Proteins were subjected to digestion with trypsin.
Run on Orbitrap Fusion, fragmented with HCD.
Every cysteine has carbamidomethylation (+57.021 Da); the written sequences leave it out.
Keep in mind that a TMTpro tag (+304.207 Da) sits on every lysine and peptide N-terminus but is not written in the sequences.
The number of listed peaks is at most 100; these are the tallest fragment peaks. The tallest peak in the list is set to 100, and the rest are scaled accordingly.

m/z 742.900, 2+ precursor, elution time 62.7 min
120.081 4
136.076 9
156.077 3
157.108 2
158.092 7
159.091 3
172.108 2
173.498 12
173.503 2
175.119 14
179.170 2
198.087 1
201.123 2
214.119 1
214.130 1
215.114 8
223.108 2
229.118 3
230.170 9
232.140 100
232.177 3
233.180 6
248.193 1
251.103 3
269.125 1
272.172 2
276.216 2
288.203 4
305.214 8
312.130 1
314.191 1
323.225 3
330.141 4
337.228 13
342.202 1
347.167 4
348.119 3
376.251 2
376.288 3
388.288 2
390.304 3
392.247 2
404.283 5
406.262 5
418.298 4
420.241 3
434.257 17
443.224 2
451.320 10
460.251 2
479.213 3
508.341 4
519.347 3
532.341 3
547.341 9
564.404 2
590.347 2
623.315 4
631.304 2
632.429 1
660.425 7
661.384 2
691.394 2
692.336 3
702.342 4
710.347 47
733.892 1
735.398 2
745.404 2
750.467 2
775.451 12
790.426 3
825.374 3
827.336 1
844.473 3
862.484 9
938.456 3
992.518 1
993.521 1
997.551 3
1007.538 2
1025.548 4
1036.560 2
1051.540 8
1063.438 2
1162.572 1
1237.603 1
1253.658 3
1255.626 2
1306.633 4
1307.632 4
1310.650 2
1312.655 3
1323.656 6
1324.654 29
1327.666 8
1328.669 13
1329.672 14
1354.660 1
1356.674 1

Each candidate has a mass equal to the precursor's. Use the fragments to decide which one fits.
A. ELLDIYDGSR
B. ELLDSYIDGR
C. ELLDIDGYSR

B, i.e. ELLDSYIDGR.

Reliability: 99%
Peak assignments: imm Y at 136.08; y1-H2O at 157.11; y1-NH3 at 158.09; y1 at 175.12; int(LD-CO) at 201.12; y2-H2O at 214.13; y2-NH3 at 215.11; int(SY-CO) at 223.11; int(LD) at 229.12; y2 at 232.14; int(SY) at 251.10; intact tag at 305.21; y3-NH3 at 330.14; int(LLD) at 342.20; y3 at 347.17; a1 at 406.26; b1 at 434.26; y4-NH3 at 443.22; y4 at 460.25; int(LDSY) at 479.21; a2 at 519.35; b2 at 547.34; y5 at 623.32; a3 at 632.43; b3 at 660.43; y6-H2O at 692.34; y6 at 710.35; p-H2O++ at 733.89; b4 at 775.45; y7 at 825.37; b5-H2O at 844.47; b5 at 862.48; y8 at 938.46; a6 at 997.55; b6-H2O at 1007.54; b6 at 1025.55; y9 at 1051.54; b8 at 1253.66
Probably co-isolated: VQEEFDIDMDAPETER, 3+, precursor 743.35. Ions: b2 at 532.34; y5 at 631.30; b3 at 661.38; y6 at 702.34; b4 at 790.43; y9 at 1063.44